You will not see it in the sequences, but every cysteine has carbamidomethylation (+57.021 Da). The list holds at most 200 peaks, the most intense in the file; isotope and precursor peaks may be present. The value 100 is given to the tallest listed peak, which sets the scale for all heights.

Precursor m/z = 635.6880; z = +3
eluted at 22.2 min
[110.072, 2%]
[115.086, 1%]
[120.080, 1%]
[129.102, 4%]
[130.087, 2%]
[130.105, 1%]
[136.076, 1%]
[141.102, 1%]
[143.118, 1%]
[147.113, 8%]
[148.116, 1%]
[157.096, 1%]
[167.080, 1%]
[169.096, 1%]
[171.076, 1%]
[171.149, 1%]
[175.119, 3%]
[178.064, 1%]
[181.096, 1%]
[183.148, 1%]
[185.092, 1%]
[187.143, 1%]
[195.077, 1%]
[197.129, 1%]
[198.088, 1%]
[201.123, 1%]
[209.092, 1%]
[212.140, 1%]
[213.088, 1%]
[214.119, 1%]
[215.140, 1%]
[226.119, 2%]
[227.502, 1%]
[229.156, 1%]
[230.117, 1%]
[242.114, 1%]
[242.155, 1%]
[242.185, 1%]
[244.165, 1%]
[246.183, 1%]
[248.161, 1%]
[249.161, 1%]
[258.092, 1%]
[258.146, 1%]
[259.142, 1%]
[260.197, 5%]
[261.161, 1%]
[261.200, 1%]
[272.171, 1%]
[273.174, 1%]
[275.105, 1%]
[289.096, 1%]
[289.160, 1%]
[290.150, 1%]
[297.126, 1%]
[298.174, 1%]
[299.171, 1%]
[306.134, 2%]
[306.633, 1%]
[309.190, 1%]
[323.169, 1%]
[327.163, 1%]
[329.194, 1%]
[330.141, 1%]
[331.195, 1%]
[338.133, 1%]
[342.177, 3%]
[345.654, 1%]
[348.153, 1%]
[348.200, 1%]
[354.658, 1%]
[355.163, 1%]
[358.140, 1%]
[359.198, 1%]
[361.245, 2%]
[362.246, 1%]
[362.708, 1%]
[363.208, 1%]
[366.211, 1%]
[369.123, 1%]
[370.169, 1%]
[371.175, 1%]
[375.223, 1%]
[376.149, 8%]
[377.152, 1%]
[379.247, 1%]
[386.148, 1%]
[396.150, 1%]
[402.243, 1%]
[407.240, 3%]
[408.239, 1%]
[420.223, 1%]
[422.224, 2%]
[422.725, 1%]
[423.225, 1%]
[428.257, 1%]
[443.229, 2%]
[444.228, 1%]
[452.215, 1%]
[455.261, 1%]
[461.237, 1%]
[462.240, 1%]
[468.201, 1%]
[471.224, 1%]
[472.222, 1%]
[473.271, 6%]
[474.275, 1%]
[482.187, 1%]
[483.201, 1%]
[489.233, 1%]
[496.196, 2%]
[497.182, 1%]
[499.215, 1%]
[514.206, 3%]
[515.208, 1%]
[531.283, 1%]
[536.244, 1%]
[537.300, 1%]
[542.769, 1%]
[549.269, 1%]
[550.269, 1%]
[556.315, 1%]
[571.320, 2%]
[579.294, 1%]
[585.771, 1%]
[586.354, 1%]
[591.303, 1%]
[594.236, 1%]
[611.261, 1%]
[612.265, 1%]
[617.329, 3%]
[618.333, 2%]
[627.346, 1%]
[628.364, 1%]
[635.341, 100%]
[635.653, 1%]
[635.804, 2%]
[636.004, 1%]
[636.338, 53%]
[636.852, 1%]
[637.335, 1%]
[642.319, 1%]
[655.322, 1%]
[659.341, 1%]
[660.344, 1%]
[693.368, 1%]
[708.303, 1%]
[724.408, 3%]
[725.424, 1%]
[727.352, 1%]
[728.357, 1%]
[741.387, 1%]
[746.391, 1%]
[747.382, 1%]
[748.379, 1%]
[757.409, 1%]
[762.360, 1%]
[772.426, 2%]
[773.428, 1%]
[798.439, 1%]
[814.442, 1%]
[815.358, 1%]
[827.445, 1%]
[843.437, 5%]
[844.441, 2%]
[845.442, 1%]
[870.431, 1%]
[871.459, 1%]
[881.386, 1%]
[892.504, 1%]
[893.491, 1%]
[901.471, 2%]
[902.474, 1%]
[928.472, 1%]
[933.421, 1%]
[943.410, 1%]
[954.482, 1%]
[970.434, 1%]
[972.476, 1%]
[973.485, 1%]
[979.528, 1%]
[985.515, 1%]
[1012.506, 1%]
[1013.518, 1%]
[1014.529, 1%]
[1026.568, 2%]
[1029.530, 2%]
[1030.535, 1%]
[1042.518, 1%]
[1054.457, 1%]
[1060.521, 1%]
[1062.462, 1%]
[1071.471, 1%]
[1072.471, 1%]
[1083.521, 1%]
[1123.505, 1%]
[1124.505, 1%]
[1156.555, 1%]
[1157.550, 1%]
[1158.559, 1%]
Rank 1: LKETGVQAVSPAPAQVPGR, fairly confident
Modified residues: none | Theoretical neutral mass: 1904.0480 Da | Mass error: -3.0 ppm | Intensity explained: 5% | Backbone bonds with an ion: 11 of 18 | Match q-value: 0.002 | Precursor neutral mass: 1904.042 Da | Order taken from the database: L1-K2, E3-V6, Q7-A8, P11-A12, P17-G18
Marked peaks: 175.119 -> y1, 242.185 -> b2, 329.194 -> y3, 362.708 -> y7(2+), 363.208 -> y7(2+) 13C, 428.257 -> y4, 455.261 -> b9-NH3(2+), 531.283 -> y11-NH3(2+), 556.315 -> y5, 627.346 -> y6, 628.364 -> b6, 724.408 -> y7, 827.445 -> b8, 892.504 -> y9, 979.528 -> y10

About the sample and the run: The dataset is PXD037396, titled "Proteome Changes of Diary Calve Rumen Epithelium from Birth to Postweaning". Taxon: Bos taurus. Sample conditions: strain: Holstein; material: rumen epithelium. The enzyme used for digestion was trypsin. Data were collected with HCD fragmentation on Q Exactive HF.